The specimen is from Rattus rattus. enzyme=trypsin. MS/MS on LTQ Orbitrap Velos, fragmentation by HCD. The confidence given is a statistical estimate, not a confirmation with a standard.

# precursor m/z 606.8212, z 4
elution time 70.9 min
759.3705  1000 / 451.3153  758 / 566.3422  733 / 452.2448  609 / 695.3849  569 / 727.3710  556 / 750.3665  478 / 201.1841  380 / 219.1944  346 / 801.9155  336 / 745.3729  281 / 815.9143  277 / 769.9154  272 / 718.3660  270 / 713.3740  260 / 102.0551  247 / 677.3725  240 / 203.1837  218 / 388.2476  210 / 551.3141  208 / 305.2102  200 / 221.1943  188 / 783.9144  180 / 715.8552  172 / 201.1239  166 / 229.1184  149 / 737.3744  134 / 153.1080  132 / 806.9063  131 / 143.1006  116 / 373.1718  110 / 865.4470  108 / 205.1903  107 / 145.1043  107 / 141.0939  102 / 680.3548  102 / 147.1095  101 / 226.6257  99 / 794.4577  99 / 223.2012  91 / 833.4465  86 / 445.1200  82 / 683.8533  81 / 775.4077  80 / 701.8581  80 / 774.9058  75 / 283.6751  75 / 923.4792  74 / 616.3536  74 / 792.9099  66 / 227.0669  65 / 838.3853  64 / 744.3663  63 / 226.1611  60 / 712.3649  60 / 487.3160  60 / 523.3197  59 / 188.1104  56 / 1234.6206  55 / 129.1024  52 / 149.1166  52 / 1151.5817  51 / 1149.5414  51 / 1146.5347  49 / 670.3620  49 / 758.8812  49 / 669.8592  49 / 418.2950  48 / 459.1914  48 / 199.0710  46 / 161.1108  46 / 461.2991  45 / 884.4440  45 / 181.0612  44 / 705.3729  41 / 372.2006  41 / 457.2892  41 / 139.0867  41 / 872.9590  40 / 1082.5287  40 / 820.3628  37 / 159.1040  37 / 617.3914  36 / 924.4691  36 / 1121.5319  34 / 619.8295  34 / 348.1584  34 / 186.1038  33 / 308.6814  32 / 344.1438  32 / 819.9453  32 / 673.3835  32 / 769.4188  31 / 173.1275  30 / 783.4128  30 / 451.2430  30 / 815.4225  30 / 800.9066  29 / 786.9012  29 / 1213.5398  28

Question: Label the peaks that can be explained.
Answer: 451.3153 is y1 | 226.1611 is y1^2 | 566.3422 is y2 | 283.6751 is y2^2 | 695.3849 is y3 | 794.4577 is y4 | 872.9590 is y13^2 | 452.2448 is b1 | 551.3141 is b2 | 680.3548 is b3 | 737.3744 is b4 | 884.4440 is b5 | 1146.5347 is b7 | 715.8552 is b10^2 | 759.3705 is b11^2 | 815.9143 is b12^2 | 865.4470 is b13^2 | 677.3725 is y3-18 | 487.3160 is b2-64 | 616.3536 is b3-64 | 673.3835 is b4-64 | 1082.5287 is b7-64 | 750.3665 is b11-18^2 | 806.9063 is b12-18^2 | 523.3197 is a2 | 173.1275 is internal SI-28 | 201.1239 is internal SI | 229.1184 is internal VE | 344.1438 is internal VED | 372.2006 is internal RGAS | 102.0551 is Imm-E | 305.2102 is tag ion

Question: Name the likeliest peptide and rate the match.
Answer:
* (+304.21)-M(+15.99)VEGFFDRGASIVEDK(+304.21) (prob. 99%)

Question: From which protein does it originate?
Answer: Glutamate dehydrogenase 1, mitochondrial (Glud1, P10860, Rattus norvegicus), residues 69 to 84.

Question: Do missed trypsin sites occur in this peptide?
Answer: Missed cleavages: 1; C-terminal to R8.